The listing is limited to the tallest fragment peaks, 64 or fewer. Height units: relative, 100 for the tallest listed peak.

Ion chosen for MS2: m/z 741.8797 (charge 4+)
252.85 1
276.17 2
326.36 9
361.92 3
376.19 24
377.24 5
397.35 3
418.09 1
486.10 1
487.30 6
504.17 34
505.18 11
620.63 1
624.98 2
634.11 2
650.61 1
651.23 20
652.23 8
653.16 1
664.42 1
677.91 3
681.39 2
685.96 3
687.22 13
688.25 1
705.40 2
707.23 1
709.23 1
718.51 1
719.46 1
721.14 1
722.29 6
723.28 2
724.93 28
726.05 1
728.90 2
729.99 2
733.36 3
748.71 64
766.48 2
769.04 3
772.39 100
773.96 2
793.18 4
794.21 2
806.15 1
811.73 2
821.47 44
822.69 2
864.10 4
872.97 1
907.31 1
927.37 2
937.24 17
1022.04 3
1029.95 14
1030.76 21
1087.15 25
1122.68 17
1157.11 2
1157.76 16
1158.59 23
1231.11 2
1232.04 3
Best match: [+229.1629]-FLFTC[+57.0215]ETESDQREWIAAFQK[+229.1629]
ID confidence: fairly high, 90%
Competing matches: nothing close
Modifications: a TMT 6/10/11-plex tag on the N-terminus, carbamidomethylation on C5 and a TMT 6/10/11-plex tag on K20
Matched intensity: 28%
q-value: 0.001
Organism: Mus musculus
Neutral mass: 2963.490 Da
Marked peaks:
- y2, 504.17
- y1, 376.19
- y3, 651.23
- b13++, 937.24
- b17++, 1157.76
- b14++, 1029.95
- y2 iso1, 505.18
- y3++, 326.36
- y3 iso1, 652.23
- y4, 722.29
- y5++, 397.35
- y4-NH3, 705.40
- y4 iso1, 723.28

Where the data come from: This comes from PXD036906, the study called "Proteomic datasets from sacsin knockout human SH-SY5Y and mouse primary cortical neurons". The sample derives from Mus musculus. Proteolysis was carried out with trypsin. Precursor fragmentation: CID. Fragment m/z values are accurate only to about 0.5.